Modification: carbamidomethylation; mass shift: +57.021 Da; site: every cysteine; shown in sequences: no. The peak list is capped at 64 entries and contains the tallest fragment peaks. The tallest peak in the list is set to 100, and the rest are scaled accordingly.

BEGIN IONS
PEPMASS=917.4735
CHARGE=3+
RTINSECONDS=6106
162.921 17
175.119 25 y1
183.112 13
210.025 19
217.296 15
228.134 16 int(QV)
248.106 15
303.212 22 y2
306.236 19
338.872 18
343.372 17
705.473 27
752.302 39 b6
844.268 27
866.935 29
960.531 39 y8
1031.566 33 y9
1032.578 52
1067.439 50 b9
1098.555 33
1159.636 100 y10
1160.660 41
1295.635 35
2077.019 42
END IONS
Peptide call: NNHQEEISDLLAQVQASQITVEKR (prob. 0.90)
Theoretical neutral mass: 2749.3995 Da
Observed mass: 2749.399 Da
Stretches of unproven order: N1-E6, I7-D9, L10-V14, S17-E22

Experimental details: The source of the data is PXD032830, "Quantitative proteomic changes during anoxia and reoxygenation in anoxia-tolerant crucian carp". Protease for the digest: trypsin. Instrument | Q Exactive.